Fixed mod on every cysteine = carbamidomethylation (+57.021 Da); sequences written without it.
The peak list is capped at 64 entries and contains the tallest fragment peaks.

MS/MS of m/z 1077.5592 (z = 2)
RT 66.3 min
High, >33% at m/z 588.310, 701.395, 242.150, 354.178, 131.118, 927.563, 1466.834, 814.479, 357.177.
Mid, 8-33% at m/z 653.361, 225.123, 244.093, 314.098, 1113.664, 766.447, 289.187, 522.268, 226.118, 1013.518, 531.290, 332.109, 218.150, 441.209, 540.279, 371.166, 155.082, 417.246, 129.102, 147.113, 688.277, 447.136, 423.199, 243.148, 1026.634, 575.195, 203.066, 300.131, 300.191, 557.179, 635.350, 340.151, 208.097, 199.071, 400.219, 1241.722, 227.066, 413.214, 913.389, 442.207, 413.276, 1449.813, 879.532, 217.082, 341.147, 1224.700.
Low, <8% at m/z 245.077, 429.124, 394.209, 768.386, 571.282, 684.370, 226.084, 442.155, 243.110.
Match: LQDSEDPGAQSVLIIGNQAAK
Match probability: 99%
Chemical formula: C91H152N26O34
Precursor mass error: +3.4 ppm
Backbone bonds with an ion: 15 of 20
Measured neutral mass: 2153.104 Da
Order taken from the database: L1-Q2, S4-D6, P7-A9
Assigned peaks:
129.102 y1-H2O
147.113 y1
155.082 int(PG)
199.071 int(SE-H2O)
203.066 int(DS)
217.082 int(SE)
218.150 y2
225.123 b2-NH3
226.118 int(PGA)
227.066 int(ED-H2O)
242.150 b2
243.110 int(NQ)
244.093 int(QD)
245.077 int(ED)
289.187 y3
300.131 int(GNQ)
300.191 int(SVL)
314.098 int(DSE-H2O)
332.109 int(DSE)
340.151 b3-NH3
341.147 int(DPGA)
354.178 int(PGAQ)
357.177 b3
371.166 int(GNQA)
400.219 y4-NH3
413.214 int(IGNQ)
413.276 int(SVLI)
417.246 y4
441.209 int(PGAQS)
447.136 int(DSED)
531.290 y5
540.279 int(PGAQSV)
571.282 y6-NH3
588.310 y6
684.370 y7-NH3
688.277 b6
701.395 y7
814.479 y8
913.389 b9
927.563 y9
1026.634 y10
1113.664 y11
1224.700 y12-NH3
1241.722 y12
1449.813 y15-NH3
1466.834 y15

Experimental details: This one is from Treponema denticola ATCC 35405. Experimental condition: strain: ATCC 35405. Peptides were generated by digestion with trypsin. Instrument = Q Exactive; fragmentation = HCD.